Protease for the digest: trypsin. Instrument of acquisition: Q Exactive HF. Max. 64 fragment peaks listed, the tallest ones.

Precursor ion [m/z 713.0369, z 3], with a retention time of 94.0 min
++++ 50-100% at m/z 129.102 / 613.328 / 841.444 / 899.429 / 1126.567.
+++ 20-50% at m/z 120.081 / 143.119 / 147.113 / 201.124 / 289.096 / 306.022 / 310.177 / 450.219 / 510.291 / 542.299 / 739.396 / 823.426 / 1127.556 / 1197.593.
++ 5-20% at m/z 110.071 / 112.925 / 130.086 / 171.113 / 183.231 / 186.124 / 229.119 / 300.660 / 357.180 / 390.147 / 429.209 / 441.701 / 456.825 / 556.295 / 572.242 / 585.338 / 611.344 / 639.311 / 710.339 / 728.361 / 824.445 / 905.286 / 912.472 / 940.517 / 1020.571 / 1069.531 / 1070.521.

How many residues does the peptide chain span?
A total of 21 residues.

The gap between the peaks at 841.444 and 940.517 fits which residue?
For a gap of 99.073, the match is valine (V), with residue mass 99.068.

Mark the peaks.
129.102 is y1-H2O, 130.086 is y1-NH3, 143.119 is internal-VA-CO, 147.113 is y1, 171.113 is internal-VA, 186.124 is internal-GK, 201.124 is a2, 229.119 is b2, 289.096 is internal-C(+57.02)Q, 310.177 is y2, 357.180 is b4, 390.147 is internal-C(+57.02)QT, 441.701 is y7-NH3++, 450.219 is y7++, 510.291 is y4, 542.299 is b6, 611.344 is y5, 639.311 is b7-H2O, 710.339 is b8-H2O, 728.361 is b8, 739.396 is y6, 823.426 is b9-H2O, 841.444 is b9, 899.429 is y7, 940.517 is b10, 1069.531 is y9, 1126.567 is y10, 1197.593 is y11

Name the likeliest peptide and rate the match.
EVAGKGDALVAGGIC(+57.02)QTSIYK
Match confidence: 0.99